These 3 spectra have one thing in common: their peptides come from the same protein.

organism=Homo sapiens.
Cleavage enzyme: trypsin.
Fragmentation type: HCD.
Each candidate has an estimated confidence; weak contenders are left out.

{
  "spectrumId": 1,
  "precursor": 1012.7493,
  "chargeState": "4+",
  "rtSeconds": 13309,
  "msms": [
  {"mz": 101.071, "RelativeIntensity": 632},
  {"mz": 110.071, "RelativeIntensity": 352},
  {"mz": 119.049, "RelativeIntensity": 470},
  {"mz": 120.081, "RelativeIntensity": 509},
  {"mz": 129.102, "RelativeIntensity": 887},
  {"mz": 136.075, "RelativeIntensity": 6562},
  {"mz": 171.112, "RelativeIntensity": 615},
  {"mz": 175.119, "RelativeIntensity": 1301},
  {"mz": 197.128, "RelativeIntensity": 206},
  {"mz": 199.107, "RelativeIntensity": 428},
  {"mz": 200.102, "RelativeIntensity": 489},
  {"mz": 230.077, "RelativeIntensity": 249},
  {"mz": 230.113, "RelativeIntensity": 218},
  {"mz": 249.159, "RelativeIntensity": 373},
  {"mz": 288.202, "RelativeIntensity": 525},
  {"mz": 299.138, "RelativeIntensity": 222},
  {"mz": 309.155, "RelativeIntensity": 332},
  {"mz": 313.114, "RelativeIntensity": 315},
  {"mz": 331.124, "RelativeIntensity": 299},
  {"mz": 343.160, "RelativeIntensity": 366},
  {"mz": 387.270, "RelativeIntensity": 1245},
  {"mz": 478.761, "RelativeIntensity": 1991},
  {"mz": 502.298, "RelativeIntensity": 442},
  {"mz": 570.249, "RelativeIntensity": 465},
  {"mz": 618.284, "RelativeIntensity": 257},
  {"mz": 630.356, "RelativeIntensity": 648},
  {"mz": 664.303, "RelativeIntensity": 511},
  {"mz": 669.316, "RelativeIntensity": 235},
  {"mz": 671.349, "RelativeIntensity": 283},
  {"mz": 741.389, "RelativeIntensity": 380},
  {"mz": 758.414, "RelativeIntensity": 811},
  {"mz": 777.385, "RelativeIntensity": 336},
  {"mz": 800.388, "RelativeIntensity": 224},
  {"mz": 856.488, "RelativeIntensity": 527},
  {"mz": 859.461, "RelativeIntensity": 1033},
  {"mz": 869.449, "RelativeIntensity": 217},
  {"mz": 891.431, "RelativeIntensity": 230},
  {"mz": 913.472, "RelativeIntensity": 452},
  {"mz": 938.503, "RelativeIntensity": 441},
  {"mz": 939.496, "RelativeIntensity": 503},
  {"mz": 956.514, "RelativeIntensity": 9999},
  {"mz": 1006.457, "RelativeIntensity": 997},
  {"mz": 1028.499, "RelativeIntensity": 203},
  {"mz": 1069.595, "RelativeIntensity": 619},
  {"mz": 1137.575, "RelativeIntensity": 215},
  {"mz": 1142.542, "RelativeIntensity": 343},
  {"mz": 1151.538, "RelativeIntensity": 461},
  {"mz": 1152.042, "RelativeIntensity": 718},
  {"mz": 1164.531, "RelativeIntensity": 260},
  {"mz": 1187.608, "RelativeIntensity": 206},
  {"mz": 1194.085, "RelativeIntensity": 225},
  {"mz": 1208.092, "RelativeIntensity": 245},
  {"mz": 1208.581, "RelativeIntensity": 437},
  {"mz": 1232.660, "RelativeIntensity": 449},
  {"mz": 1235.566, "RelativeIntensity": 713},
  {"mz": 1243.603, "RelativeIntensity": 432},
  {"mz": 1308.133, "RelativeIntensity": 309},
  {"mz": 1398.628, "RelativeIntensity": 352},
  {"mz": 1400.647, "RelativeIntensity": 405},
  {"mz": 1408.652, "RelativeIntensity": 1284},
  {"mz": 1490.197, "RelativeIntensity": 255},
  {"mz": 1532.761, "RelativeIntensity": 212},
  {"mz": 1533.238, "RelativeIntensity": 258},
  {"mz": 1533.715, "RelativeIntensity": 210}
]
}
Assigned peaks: 175.119 y1 +R, 288.202 y2 +L, 387.270 y3 +V, 502.298 y4 +D, 630.356 y5 +Q, 758.414 y6 +Q, 859.461 y7 +T, 956.514 y8 +P, 478.761 y8²⁺, 1069.595 y9 +I, 1232.660 y10 +Y, 1187.608 y20²⁺, 664.303 b5, 777.385 b6 +L, 891.431 b7 +N, 1006.457 b8 +D, 1164.531 b10 +SA, 1235.566 b11 +A, 618.284 b11²⁺, 1398.628 b12 +Y, 1151.538 b19²⁺, 1208.092 b20²⁺ +I, 1243.603 b21²⁺ +A, 1408.652 b24²⁺ +QSD, 1490.197 b25²⁺ +Y, 741.389 y6-NH3, 938.503 y8-H2O, 939.496 y8-NH3, 1142.542 b19-H2O²⁺, 171.112 int(PT-CO), 199.107 int(PT), 200.102 int(AQ), 230.077 int(ND), 230.113 int(TQ), 313.114 int(QSD-H2O), 331.124 int(QSD), 343.160 int(LND), 570.249 int(PTQQD), 669.316 int(PTQQDV), 101.071 imm(Q), 136.075 imm(Y), 1152.042 b19²⁺ isotope
Putative peptide: SREYQLNDSAAYYLNDLERIAQSDYIPTQQDVLR, probability 99%

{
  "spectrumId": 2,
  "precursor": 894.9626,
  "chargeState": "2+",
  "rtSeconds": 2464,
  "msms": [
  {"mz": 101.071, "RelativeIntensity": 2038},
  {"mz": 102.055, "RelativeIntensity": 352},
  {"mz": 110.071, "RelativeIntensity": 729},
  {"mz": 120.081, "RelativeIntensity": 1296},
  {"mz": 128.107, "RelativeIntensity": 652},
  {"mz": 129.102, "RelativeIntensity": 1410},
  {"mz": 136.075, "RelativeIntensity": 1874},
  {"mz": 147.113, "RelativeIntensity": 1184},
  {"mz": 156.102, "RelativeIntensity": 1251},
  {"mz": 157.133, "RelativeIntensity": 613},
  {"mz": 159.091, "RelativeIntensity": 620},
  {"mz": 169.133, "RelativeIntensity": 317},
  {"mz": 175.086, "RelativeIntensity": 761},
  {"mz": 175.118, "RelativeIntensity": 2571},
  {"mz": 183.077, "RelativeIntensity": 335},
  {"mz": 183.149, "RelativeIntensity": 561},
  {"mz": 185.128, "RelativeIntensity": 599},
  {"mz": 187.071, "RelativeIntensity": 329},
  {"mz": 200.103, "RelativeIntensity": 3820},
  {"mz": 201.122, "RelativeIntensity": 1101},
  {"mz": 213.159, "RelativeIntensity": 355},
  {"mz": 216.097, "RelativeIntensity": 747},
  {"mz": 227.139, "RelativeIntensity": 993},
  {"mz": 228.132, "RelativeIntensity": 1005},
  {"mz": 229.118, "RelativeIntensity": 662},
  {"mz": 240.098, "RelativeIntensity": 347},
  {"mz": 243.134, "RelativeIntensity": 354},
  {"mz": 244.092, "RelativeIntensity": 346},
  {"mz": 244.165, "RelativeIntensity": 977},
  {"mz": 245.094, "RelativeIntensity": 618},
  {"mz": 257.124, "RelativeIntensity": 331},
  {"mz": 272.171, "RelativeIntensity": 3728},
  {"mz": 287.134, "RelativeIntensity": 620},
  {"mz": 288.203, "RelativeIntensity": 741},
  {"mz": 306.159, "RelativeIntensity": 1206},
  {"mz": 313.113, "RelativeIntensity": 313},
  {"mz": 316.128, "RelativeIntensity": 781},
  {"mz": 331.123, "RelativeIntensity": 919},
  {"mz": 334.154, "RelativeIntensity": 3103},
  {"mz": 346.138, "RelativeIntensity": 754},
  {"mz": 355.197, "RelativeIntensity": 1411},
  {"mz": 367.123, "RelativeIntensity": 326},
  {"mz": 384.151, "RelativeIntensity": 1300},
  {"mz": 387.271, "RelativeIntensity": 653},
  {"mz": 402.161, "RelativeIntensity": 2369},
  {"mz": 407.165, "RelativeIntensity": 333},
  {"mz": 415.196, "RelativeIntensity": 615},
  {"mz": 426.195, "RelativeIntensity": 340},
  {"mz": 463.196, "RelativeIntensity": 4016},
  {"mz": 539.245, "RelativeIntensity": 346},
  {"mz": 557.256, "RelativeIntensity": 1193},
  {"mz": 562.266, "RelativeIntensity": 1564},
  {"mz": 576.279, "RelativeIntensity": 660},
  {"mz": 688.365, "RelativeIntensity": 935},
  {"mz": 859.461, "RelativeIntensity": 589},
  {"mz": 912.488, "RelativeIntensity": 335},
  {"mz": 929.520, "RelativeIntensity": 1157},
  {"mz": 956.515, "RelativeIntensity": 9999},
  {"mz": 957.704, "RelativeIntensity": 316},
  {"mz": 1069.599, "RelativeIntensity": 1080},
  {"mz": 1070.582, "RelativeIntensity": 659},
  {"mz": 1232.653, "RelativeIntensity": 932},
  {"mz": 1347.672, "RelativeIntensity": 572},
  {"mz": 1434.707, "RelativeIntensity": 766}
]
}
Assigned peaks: 175.118 y1 +R, 288.203 y2 +L, 387.271 y3 +V, 859.461 y7, 956.515 y8 +P, 1069.599 y9 +I, 1232.653 y10 +Y, 1434.707 y12 +SD, 156.102 b1 +[Acetyl]-I, 227.139 b2 +A, 355.197 b3 +Q, 557.256 b5 +SD, 539.245 b5-H2O, 128.107 a1, 287.134 int(AQS), 313.113 int(QSD-H2O), 331.123 int(QSD), 402.161 int(AQSD), 101.071 imm(Q), 136.075 imm(Y)
Putative peptide: [Acetyl]-IAQSDYIPTQQDVLR, probability 99%

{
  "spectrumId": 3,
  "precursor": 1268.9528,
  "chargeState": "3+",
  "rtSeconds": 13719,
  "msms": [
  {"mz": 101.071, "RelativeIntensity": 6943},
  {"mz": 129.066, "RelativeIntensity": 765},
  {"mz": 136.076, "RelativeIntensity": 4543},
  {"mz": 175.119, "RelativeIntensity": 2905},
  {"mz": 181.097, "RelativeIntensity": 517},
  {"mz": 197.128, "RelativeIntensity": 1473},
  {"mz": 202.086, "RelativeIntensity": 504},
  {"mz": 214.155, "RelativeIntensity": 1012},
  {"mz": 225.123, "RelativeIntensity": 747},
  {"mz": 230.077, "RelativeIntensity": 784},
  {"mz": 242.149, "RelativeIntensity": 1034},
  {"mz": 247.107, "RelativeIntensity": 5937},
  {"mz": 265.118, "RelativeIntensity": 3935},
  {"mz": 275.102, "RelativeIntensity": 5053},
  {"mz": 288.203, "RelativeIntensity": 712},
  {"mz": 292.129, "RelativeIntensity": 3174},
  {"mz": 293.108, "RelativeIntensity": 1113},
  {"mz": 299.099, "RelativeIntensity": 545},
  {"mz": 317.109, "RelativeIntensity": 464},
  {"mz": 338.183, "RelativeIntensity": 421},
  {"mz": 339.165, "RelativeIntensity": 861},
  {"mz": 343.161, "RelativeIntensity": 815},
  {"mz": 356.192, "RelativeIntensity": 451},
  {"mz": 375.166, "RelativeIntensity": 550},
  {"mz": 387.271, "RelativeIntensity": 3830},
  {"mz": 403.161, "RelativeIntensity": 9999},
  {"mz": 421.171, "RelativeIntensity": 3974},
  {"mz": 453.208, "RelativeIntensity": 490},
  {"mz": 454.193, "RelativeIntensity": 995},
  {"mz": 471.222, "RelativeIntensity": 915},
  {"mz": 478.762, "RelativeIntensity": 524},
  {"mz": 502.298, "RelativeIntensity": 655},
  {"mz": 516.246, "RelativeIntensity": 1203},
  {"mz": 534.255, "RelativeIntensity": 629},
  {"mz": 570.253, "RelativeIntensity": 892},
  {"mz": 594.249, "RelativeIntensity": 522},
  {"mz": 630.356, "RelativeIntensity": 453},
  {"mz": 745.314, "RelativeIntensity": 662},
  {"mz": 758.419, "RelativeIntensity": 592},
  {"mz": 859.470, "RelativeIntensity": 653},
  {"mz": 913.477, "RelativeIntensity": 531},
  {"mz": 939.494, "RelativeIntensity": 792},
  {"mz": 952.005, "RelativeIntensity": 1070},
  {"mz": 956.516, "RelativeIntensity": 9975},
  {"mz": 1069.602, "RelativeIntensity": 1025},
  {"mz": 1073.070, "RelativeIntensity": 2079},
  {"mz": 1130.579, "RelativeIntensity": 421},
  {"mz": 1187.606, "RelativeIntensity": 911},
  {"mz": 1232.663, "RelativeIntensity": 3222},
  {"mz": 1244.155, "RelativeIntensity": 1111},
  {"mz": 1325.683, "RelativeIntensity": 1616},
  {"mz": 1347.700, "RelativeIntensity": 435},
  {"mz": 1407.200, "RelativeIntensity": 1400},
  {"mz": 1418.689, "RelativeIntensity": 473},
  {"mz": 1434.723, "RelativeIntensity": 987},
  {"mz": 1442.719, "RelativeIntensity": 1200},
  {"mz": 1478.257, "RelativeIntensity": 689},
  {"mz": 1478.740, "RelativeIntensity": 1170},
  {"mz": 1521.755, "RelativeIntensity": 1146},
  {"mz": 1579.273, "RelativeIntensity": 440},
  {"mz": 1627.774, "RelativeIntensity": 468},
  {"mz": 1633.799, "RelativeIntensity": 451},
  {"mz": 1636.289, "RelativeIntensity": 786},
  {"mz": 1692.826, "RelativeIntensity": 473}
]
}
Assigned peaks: 175.119 y1 +R, 288.203 y2 +L, 387.271 y3 +V, 502.298 y4 +D, 630.356 y5 +Q, 758.419 y6 +Q, 859.470 y7 +T, 956.516 y8 +P, 478.762 y8²⁺, 1069.602 y9 +I, 1232.663 y10 +Y, 1347.700 y11 +D, 1434.723 y12 +S, 1633.799 y14 +AQ, 952.005 y16²⁺ +RI, 1073.070 y18²⁺ +LE, 1130.579 y19²⁺ +D, 1187.606 y20²⁺ +N, 1244.155 y21²⁺ +L, 1325.683 y22²⁺ +Y, 1407.200 y23²⁺ +Y, 1442.719 y24²⁺ +A, 1478.257 y25²⁺ +A, 1521.755 y26²⁺ +S, 1579.273 y27²⁺ +D, 1636.289 y28²⁺ +N, 1692.826 y29²⁺ +L, 293.108 b2 +EY, 421.171 b3 +Q, 534.255 b4 +L, 939.494 y8-NH3, 1627.774 y28-NH3²⁺, 275.102 b2-H2O, 403.161 b3-H2O, 516.246 b4-H2O, 745.314 b6-H2O, 265.118 a2, 214.155 int(QL-CO), 230.077 int(ND), 242.149 int(QL), 292.129 int(YQ), 299.099 int(NDS-H2O), 317.109 int(NDS), 343.161 int(LND), 356.192 int(QLN), 471.222 int(QLND), 570.253 int(PTQQD), 101.071 imm(Q), 136.076 imm(Y)
Putative peptide: EYQLNDSAAYYLNDLERIAQSDYIPTQQDVLR, probability 99%

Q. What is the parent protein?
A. Guanine nucleotide-binding protein G(i) subunit alpha-2 (GNAI2, P04899).

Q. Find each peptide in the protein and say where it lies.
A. SREYQLNDSAAYYLNDLERIAQSDYIPTQQDVLR (144-177), EYQLNDSAAYYLNDLERIAQSDYIPTQQDVLR (146-177), IAQSDYIPTQQDVLR (163-177).

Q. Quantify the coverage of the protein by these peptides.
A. The sequence coverage is 34 of 355 residues, equal to 10%.